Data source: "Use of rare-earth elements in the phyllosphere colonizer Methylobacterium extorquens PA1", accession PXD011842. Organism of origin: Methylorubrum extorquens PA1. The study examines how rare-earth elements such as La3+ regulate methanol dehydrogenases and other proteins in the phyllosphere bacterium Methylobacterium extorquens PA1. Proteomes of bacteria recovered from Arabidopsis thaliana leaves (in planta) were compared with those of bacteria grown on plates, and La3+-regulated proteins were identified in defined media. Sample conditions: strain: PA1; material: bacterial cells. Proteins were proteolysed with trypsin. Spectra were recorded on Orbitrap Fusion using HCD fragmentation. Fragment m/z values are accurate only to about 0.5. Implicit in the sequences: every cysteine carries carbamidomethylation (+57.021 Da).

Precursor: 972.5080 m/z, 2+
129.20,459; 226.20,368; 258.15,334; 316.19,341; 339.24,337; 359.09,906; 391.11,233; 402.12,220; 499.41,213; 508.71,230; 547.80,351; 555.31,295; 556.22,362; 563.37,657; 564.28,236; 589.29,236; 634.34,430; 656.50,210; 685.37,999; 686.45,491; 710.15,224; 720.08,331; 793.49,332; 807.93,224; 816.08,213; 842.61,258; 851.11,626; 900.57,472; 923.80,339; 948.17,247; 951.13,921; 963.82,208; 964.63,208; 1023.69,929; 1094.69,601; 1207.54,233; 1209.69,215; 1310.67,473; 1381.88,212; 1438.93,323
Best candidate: [Carbamyl]-TVDFGATDAPLKPAQLEK
Conf.: 90%
Next best: none
Chemical formula: C86H138N22O29
Theoretical neutral mass: 1943.0000 Da
Precursor mass error: +0.7 ppm
Share of listed intensity explained: 63%
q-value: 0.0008
Neutral mass: 1943.001 Da
Order not shown by the fragments: P10-K12, P13-K18
Assignments:
129.20,459 "y1-H2O+"; 226.20,368 "b2-H2O+"; 258.15,334 "unknown"; 316.19,341 "unknown"; 339.24,337 "unknown"; 359.09,906 "b3+"; 391.11,233 "unknown"; 402.12,220 "unknown"; 499.41,213 "y4-H2O+"; 508.71,230 "unknown"; 547.80,351 "y10++"; 555.31,295 "unknown"; 556.22,362 "unknown"; 563.37,657 "b5+"; 564.28,236 "b5+ iso1"; 589.29,236 "unknown"; 634.34,430 "b6+"; 656.50,210 "unknown"; 685.37,999 "y6+"; 686.45,491 "y6+ iso1"; 710.15,224 "unknown"; 720.08,331 "y14++"; 793.49,332 "y15++"; 807.93,224 "unknown"; 816.08,213 "unknown"; 842.61,258 "unknown"; 851.11,626 "y16++"; 900.57,472 "y17++"; 923.80,339 "unknown"; 948.17,247 "unknown"; 951.13,921 "unknown"; 963.82,208 "p-H2O++"; 964.63,208 "unknown"; 1023.69,929 "y9+"; 1094.69,601 "y10+"; 1207.54,233 "unknown"; 1209.69,215 "y11+"; 1310.67,473 "y12+"; 1381.88,212 "y13+"; 1438.93,323 "y14+"